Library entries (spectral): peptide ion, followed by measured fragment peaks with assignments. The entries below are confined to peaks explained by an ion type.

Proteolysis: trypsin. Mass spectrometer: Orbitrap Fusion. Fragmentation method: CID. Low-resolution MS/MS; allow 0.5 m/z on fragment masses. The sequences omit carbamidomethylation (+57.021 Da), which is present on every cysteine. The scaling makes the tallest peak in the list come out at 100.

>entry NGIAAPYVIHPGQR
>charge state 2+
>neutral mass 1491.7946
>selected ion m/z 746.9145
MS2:
'360.29' '7' <y3>
'399.21' '6' <a5>
'410.16' '10' <b5-NH3>
'457.30' '31' <y4>
'458.27' '10' <y4 13C>
'534.06' '16' <y9^2>
'594.34' '34' <y5>
'604.83' '13' <y11^2>
'661.59' '10' <y12^2>
'707.56' '7' <y6>
'1036.65' '7' <b10>
'1066.61' '100' <y9>
'1067.60' '45' <y9 13C>
'1208.68' '16' <y11>
//
Confidence in the match: confident

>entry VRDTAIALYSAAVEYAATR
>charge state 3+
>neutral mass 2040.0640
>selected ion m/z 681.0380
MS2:
'276.14' '63' <y2>
'347.13' '75' <y3>
'418.22' '44' <y4>
'572.25' '36' <b11-H2O^2>
'581.45' '89' <b11^2>
'657.87' '52' <y12^2>
'666.64' '82' <b13^2>
'710.30' '100' <y6>
'711.38' '47' <y6 13C>
'731.11' '67' <b14^2>
'809.47' '81' <y7>
'880.45' '66' <y8>
'881.50' '38' <y8 13C>
'883.75' '45' <b17^2>
'1062.59' '34' <a10>
//
Confidence in the match: confident